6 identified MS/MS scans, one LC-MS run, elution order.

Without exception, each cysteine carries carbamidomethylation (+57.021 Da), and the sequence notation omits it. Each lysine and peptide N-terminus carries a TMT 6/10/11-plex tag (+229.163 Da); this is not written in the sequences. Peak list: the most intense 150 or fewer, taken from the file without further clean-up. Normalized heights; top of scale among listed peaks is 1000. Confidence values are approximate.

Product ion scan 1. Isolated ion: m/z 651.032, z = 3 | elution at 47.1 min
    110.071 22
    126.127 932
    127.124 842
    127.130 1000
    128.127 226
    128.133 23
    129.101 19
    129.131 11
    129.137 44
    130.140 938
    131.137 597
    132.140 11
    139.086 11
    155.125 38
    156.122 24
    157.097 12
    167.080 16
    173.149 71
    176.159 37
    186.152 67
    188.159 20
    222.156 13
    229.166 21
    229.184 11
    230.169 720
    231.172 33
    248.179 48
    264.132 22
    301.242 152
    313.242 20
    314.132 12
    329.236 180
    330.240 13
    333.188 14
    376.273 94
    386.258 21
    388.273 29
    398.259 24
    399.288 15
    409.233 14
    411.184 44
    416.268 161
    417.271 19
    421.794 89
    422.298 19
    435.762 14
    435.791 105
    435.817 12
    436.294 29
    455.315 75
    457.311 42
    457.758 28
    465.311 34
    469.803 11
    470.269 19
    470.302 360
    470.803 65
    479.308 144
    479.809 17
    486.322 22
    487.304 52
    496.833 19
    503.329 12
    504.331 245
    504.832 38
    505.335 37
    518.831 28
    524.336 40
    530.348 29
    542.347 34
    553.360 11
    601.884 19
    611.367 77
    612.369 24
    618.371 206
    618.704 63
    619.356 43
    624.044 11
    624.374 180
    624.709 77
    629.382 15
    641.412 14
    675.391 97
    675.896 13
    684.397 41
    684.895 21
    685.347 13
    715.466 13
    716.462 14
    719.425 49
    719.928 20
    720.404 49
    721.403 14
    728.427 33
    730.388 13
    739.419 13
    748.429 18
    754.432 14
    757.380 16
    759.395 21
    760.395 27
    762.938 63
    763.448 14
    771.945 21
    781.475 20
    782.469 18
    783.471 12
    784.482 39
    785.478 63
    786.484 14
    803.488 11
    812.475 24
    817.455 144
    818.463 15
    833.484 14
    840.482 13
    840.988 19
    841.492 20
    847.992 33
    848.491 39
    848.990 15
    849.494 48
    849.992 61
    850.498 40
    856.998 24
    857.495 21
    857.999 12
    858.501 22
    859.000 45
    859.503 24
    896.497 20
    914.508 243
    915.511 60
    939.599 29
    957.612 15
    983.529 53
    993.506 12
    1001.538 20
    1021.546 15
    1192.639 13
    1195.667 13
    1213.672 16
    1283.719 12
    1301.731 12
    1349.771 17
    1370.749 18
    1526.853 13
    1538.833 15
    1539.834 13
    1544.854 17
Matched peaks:
126.127  reporter ion
127.124  reporter ion
127.130  reporter ion
128.127  reporter ion
128.133  reporter ion
129.131  reporter ion
129.137  reporter ion
130.140  reporter ion
131.137  reporter ion
132.140  reporter ion 13C
230.169  intact tag
231.172  intact tag 13C
301.242  a1
314.132  PTD internal
329.236  b1
330.240  b1 13C
376.273  y1
388.273  a2
398.259  b2-18
409.233  y5^2
411.184  PPTD internal
416.268  b2
417.271  b2 13C
435.791  b4^2
436.294  b4^2 13C
455.315  PK internal
457.758  y6^2
470.302  b5-98^2
470.803  b5-98^2 13C
486.322  y2-18
487.304  y2-17
504.331  y2
505.335  y2 13C
518.831  b6-98^2
524.336  SPK-18 internal
542.347  SPK internal
618.371  precursor-98^3
618.704  precursor-98^3 13C
619.356  y3
675.391  b9-98^2
675.896  b9-98^2 13C
719.425  y9-98^2
719.928  y9-98^2 13C
720.404  y4
721.403  y4 13C
739.419  b10-98^2
762.938  y10-98^2
817.455  y5
818.463  y5 13C
896.497  y6-18
914.508  y6
915.511  y6 13C
939.599  b5-98
983.529  y7-98
1213.672  b7-18
1349.771  b9-98
First choice: VSPKS(+79.97)PPTDQK
Certainty: 0.99
Measured neutral mass: 1950.074 Da

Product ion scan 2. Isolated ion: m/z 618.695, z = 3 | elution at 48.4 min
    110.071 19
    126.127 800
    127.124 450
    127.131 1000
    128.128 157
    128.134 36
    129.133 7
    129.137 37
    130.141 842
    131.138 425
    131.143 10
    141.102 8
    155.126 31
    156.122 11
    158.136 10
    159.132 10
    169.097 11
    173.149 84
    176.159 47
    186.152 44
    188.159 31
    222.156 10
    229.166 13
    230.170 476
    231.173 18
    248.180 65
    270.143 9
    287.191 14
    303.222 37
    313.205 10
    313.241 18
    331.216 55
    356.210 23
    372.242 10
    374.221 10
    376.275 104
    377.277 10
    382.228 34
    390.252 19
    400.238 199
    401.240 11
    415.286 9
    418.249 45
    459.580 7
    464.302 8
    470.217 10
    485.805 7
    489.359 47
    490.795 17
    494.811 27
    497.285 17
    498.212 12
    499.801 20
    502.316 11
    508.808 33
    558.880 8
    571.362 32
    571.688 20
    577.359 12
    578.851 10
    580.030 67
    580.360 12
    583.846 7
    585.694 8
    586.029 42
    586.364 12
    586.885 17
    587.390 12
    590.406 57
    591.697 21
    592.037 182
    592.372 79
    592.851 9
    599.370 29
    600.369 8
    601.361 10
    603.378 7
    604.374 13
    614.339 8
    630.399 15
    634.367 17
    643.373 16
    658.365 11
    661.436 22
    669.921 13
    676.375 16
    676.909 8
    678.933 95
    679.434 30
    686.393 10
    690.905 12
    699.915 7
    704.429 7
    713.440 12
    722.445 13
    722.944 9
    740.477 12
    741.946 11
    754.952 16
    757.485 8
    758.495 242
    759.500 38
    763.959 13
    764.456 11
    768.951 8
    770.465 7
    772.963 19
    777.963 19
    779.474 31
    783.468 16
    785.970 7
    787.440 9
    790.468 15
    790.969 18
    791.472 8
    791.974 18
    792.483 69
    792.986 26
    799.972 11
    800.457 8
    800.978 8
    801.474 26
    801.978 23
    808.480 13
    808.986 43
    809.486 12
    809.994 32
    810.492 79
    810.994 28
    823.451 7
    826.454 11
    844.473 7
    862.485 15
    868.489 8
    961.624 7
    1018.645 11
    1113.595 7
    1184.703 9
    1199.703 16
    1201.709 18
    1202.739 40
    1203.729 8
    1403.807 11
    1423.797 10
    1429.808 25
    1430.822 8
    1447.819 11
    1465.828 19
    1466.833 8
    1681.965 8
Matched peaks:
126.127  reporter ion
127.124  reporter ion
127.131  reporter ion
128.128  reporter ion
128.134  reporter ion
129.133  reporter ion
129.137  reporter ion
130.141  reporter ion
131.138  reporter ion
131.143  reporter ion
230.170  intact tag
231.173  intact tag 13C
270.143  PAT internal
287.191  y3-17^2
303.222  a1
331.216  b1
376.275  y1
377.277  y1 13C
400.238  b2-98
401.240  b2-98 13C
470.217  a2
489.359  y2
497.285  b3-98
498.212  b2
499.801  b6-98^2
502.316  SGK internal
583.846  b8-98^2
586.029  precursor-98^3
586.364  precursor-98^3 13C
586.885  y7^2
587.390  y7^2 13C
590.406  y3
599.370  PSGK internal
600.369  PSGK internal 13C
630.399  y8^2
634.367  b9-98^2
661.436  y4
669.921  y9-18^2
678.933  y9^2
679.434  y9^2 13C
690.905  b10-98^2
713.440  y10-98^2
740.477  y5-18
758.495  y5
759.500  y5 13C
First choice: TS(+79.97)PSGKPATLK
Certainty: 0.98
Measured neutral mass: 1853.063 Da

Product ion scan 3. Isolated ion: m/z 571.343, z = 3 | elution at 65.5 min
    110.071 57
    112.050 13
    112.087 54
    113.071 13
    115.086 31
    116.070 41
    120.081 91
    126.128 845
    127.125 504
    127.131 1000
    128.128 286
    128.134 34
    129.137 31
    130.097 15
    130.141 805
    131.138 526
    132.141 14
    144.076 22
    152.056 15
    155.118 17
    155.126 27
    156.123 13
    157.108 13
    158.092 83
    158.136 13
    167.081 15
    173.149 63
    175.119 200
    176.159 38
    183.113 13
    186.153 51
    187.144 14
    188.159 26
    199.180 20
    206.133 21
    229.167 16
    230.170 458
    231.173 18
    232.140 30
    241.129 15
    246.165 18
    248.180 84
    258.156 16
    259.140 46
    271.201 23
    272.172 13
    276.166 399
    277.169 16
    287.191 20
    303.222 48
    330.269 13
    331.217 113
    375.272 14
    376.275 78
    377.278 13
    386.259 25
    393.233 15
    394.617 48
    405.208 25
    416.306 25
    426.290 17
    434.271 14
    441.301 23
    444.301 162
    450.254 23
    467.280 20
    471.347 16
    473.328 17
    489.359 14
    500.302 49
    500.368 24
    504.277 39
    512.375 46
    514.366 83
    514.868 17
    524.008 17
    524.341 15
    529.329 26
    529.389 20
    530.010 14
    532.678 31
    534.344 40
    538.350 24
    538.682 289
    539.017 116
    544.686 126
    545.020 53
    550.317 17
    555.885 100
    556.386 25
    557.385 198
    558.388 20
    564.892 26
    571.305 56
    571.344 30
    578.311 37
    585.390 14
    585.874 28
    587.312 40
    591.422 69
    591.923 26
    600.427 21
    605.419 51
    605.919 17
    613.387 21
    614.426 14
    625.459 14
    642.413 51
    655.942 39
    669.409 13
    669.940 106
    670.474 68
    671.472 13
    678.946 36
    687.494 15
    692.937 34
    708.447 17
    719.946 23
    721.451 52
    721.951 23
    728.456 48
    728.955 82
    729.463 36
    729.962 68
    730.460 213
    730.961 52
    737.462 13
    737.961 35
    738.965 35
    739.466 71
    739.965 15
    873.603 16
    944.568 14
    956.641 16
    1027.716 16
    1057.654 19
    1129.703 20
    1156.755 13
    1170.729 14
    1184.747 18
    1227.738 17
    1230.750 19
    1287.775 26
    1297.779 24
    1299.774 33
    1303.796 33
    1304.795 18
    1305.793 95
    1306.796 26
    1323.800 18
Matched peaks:
112.087  imm(R-17)
126.128  reporter ion
127.125  reporter ion
127.131  reporter ion
128.128  reporter ion
128.134  reporter ion
129.137  reporter ion
130.141  reporter ion
131.138  reporter ion
132.141  reporter ion 13C
157.108  y1-18
158.092  y1-17
175.119  y1
230.170  intact tag
231.173  intact tag 13C
258.156  y2-18
259.140  y2-17
276.166  y2
277.169  y2 13C
303.222  a1
331.217  b1
405.208  y3
416.306  a2
426.290  b2-18
444.301  b2
471.347  IK internal
504.277  y4
514.366  b5^2
514.868  b5^2 13C
529.329  y7-98^2
529.389  a3
538.682  precursor-98^3
539.017  precursor-98^3 13C
555.885  b6-98^2
556.386  b6-98^2 13C
557.385  b3
558.388  b3 13C
571.344  precursor^3
585.874  y8-98^2
587.312  y5-98
605.419  b7-98^2
605.919  b7-98^2 13C
642.413  y9-98^2
669.940  b8-98^2
670.474  b4
671.472  b4 13C
944.568  y6-98
1027.716  b5
1057.654  y7-98
1170.729  y8-98
First choice: TLLIKT(+79.97)VETR
Certainty: 0.99
Measured neutral mass: 1711.007 Da

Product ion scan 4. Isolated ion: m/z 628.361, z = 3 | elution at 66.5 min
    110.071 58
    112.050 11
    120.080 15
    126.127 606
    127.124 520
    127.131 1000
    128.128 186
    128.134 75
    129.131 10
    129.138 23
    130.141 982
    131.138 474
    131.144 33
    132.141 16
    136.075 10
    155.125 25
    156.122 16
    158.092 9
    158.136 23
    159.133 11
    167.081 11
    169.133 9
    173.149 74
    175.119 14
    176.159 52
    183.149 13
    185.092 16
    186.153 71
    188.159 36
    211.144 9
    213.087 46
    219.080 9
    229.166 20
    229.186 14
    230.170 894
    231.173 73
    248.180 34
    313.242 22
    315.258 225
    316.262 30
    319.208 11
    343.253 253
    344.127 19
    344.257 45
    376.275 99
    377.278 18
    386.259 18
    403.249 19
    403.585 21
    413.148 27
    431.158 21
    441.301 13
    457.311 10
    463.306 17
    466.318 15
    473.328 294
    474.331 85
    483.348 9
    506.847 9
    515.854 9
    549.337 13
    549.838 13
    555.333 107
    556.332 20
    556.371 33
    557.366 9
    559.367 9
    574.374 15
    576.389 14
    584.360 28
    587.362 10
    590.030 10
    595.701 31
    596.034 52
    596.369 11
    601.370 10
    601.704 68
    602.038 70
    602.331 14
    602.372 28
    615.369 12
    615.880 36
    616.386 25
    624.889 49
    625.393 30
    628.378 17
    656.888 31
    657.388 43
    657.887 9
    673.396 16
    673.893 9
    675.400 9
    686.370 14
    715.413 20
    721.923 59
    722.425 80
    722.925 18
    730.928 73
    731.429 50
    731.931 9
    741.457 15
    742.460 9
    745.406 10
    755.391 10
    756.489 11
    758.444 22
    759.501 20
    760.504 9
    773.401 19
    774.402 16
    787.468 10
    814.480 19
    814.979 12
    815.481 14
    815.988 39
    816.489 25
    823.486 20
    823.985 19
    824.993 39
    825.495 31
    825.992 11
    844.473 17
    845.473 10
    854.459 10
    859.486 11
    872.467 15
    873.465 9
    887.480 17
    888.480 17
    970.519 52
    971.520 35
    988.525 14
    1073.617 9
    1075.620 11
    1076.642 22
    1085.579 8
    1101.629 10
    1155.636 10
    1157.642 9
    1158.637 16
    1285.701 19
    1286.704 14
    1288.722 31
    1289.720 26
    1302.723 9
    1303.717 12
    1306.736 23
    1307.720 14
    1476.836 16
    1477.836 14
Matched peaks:
126.127  reporter ion
127.124  reporter ion
127.131  reporter ion
128.128  reporter ion
128.134  reporter ion
129.131  reporter ion
129.138  reporter ion
130.141  reporter ion
131.138  reporter ion
131.144  reporter ion
132.141  reporter ion 13C
230.170  intact tag
231.173  intact tag 13C
315.258  a1
316.262  a1 13C
343.253  b1
344.127  PDM internal
344.257  b1 13C
376.275  y1
377.278  y1 13C
431.158  PDMS internal
457.311  y4-98^2
473.328  y2
474.331  y2 13C
506.847  y5-98^2
555.333  b3
556.332  b3 13C
595.701  precursor-98^3
596.034  precursor-98^3 13C
596.369  precursor-98^3 13C2
615.369  b7^2
615.880  y7-98^2
616.386  y7-98^2 13C
656.888  b8-98^2
657.388  b8-98^2 13C
657.887  b8-98^2 13C2
673.396  y8-98^2
673.893  y8-98^2 13C
675.400  MSVK internal
686.370  b4
721.923  y9-98^2
722.425  y9-98^2 13C
722.925  y9-98^2 13C2
745.406  a5
755.391  b5-18
773.401  b5
774.402  b5 13C
844.473  a6
845.473  a6 13C
854.459  b6-18
872.467  b6
873.465  b6 13C
887.480  PDMSVK internal
888.480  PDMSVK internal 13C
First choice: LPDMSVKT(+79.97)PK
Certainty: 0.95
Measured neutral mass: 1882.061 Da

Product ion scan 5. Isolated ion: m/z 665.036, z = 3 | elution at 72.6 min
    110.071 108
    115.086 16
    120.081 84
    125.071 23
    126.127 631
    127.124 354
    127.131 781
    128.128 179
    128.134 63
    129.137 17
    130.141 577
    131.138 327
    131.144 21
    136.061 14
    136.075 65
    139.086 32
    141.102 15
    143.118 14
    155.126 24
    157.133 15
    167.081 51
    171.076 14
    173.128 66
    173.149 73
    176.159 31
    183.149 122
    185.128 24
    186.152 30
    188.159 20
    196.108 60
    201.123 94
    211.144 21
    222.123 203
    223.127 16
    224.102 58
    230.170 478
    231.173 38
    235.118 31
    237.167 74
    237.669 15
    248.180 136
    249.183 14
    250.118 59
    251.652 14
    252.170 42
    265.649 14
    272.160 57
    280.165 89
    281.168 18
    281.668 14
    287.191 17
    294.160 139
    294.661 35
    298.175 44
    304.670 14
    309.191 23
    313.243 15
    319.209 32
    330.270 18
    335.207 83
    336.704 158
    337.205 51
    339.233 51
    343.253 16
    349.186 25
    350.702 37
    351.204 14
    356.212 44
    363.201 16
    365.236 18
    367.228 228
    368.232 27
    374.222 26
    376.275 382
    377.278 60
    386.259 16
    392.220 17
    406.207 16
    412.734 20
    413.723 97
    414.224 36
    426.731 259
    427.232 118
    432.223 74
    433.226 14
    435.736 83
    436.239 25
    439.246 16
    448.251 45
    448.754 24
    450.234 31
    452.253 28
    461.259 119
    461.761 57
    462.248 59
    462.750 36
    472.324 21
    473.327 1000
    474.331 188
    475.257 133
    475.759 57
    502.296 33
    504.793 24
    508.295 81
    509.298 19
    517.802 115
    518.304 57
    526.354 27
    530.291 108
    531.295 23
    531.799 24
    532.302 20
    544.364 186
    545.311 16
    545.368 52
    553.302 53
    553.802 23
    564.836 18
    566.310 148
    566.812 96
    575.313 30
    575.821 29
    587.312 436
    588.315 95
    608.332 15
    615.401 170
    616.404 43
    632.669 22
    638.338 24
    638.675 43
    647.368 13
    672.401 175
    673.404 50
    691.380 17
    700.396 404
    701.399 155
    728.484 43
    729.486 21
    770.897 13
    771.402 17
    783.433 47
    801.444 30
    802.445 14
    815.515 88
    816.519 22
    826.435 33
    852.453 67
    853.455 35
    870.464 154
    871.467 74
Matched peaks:
110.071  imm(H)
126.127  reporter ion
127.124  reporter ion
127.131  reporter ion
128.128  reporter ion
128.134  reporter ion
129.137  reporter ion
130.141  reporter ion
131.138  reporter ion
131.144  reporter ion
136.075  imm(Y)
157.133  LA-28 internal
173.128  IS-28 internal
183.149  PI-28 internal
185.128  LA internal
201.123  IS internal
211.144  PI internal
230.170  intact tag
231.173  intact tag 13C
237.167  y2^2
237.669  y2^2 13C
265.649  b2^2
272.160  GIT internal
280.165  PIS-18 internal
281.168  PIS-18 internal 13C
294.160  b3^2
294.661  b3^2 13C
298.175  PIS internal
339.233  a1
350.702  b4^2
351.204  b4^2 13C
367.228  b1
368.232  b1 13C
376.275  y1
377.278  y1 13C
392.220  b5-18^2
435.736  b6-98^2
436.239  b6-98^2 13C
473.327  y2
474.331  y2 13C
502.296  a2
526.354  y3-18
530.291  b2
531.295  b2 13C
544.364  y3
545.368  y3 13C
587.312  b3
588.315  b3 13C
615.401  y4
616.404  y4 13C
672.401  a4
673.404  a4 13C
700.396  b4
701.399  b4 13C
728.484  y5
729.486  y5 13C
783.433  b5-18
801.444  b5
802.445  b5 13C
815.515  y6
816.519  y6 13C
870.464  b6-98
871.467  b6-98 13C
First choice: HYGITS(+79.97)PISLAAPK
Certainty: 0.90
Runners-up: HYGIT(+79.97)SPISLAAPK (prob. 0.10)
The doubt is over which residue is modified.
Measured neutral mass: 1992.086 Da

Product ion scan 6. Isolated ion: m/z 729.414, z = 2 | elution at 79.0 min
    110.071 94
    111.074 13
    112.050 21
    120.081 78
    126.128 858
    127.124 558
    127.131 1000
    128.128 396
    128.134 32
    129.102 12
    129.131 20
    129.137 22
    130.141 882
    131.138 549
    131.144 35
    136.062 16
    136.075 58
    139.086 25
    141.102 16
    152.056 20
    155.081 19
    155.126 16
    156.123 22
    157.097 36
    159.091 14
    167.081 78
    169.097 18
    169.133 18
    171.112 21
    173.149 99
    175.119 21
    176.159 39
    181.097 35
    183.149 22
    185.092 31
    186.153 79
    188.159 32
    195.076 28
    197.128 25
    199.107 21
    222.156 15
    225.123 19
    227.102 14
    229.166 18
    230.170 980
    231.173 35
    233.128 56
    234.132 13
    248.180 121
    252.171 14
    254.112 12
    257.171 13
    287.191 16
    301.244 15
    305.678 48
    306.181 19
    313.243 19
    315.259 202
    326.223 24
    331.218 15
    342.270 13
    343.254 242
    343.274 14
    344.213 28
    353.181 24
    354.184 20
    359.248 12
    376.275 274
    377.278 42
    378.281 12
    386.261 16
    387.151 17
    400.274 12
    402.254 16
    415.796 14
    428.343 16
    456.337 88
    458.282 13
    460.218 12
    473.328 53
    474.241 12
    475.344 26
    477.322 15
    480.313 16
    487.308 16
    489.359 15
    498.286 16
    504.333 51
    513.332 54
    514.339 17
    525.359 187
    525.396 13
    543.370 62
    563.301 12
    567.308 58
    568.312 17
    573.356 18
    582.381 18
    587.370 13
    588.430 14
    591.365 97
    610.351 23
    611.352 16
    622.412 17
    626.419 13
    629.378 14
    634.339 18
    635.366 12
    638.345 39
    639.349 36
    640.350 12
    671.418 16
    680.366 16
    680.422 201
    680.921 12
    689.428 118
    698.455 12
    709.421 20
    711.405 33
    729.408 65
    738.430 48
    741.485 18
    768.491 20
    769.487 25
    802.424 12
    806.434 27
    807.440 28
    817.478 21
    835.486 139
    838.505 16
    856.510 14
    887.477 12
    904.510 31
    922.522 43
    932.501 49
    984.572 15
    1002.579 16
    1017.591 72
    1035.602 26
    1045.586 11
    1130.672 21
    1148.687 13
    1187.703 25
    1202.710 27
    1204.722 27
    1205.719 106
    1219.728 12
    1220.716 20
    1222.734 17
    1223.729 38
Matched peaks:
120.081  imm(F)
126.128  reporter ion
127.124  reporter ion
127.131  reporter ion
128.128  reporter ion
128.134  reporter ion
129.131  reporter ion
129.137  reporter ion
130.141  reporter ion
131.138  reporter ion
131.144  reporter ion
230.170  intact tag
231.173  intact tag 13C
315.259  a1
343.254  b1
359.248  y1-17
376.275  y1
377.278  y1 13C
378.281  y1 13C2
428.343  a2
456.337  b2
460.218  PFSQ internal
487.308  y2-17
504.333  y2
525.359  b3-98
573.356  y3-18
591.365  y3
622.412  b4-98
680.422  precursor-98^2
680.921  precursor-98^2 13C
729.408  precursor^2
738.430  y4
769.487  b5-98
817.478  y5-18
835.486  y5
856.510  b6-98
904.510  y6-98
984.572  b7-98
1017.591  y7-98
First choice: ILS(+79.97)PFSQK
Certainty: 0.99
Measured neutral mass: 1456.813 Da

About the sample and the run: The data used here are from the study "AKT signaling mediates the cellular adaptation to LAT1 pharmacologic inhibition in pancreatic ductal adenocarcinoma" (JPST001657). Sampled organism(s): Homo sapiens. Digest: trypsin. Acquisition was done on Q Exactive.